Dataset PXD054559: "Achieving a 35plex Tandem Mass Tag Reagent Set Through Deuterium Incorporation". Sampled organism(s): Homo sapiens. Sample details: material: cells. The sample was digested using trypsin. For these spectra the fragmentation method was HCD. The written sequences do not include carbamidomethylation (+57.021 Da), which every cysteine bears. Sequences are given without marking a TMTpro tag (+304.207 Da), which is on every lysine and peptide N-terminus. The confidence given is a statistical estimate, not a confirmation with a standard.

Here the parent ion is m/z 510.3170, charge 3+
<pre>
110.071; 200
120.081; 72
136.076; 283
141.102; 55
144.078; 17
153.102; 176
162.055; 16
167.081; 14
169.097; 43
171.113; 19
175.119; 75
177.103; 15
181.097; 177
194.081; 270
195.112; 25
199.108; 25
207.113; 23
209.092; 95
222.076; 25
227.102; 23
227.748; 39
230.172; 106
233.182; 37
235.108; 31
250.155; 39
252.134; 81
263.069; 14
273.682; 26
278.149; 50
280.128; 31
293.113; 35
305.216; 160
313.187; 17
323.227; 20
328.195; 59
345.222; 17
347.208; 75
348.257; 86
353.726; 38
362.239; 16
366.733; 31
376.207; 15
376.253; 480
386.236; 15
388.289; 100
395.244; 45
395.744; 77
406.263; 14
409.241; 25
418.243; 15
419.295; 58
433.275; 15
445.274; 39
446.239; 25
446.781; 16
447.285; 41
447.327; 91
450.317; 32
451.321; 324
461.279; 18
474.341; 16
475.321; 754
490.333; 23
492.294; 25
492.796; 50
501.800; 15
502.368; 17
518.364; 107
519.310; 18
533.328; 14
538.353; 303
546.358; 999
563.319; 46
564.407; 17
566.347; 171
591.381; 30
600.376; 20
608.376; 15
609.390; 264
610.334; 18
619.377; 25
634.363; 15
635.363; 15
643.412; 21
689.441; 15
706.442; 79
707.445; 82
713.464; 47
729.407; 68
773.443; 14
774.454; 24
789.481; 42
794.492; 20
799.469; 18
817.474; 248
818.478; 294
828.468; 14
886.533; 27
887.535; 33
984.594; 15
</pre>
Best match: AVAPPT[Dehydrated]PASK
Confidence: fairly high, 90%
Theoretical neutral mass: 1527.9270 Da | Source protein: Chromobox protein homolog 2 (CBX2, Q14781) | Location: 418-427 | Protein's organism: Homo sapiens | Precursor neutral mass: 1527.929 Da
Interpreted peaks: int(AP-CO) at 141.102, int(PT[Dehydrated]-CO) at 153.102, int(AP) at 169.097, int(VA) at 171.113, int(PT[Dehydrated]) at 181.097, int(PP) at 195.112, int(T[Dehydrated]PA) at 252.134, int(PPT[Dehydrated]) at 278.149, tag ion at 305.216, a1 at 348.257, y4++ at 353.726, b1 at 376.253, y5-H2O++ at 386.236, y5++ at 395.244, int(PPT[Dehydrated]PA) at 446.239, a2 at 447.327, y1 at 451.321, b2 at 475.321, y7++ at 492.294, a3 at 518.364, y2 at 538.353, b3 at 546.358, y3-H2O at 591.381, y3 at 609.390, b4 at 643.412, y4 at 706.442, y5 at 789.481, y6 at 886.533